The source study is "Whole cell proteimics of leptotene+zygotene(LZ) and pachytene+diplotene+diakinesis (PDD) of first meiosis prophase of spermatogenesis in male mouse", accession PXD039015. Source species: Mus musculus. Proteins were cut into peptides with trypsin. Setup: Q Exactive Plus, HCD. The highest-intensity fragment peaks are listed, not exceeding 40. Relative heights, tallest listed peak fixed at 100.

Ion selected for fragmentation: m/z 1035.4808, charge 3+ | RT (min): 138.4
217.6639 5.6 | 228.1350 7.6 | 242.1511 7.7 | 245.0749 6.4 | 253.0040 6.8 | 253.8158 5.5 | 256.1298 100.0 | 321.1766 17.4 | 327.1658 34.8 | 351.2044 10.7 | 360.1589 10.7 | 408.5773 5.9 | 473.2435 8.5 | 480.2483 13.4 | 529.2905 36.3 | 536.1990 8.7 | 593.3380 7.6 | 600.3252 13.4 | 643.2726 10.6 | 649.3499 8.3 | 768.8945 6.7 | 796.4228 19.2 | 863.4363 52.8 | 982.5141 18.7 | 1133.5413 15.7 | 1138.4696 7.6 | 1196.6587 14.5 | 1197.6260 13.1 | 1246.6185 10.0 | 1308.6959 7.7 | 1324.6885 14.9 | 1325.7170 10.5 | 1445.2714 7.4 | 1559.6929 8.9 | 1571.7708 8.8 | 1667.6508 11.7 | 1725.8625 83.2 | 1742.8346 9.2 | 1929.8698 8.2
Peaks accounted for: y3 (321.18), y6 (649.35), y7 (796.42), y9 (982.51), y11 (1196.66), b5 (536.20), b11 (1138.47), b17 (1667.65)
Hits:
* FTGDDSMVGDIGDNAGDIQTLSVFNTLSSK, good
Modifications: none
Formula: C131H206N34O51S
Precursor mass error: -2.8 ppm
Protein: Germinal-center associated nuclear protein (Mcm3ap, Q9WUU9)
Taxon: Mus musculus
Neutral mass: 3103.421 Da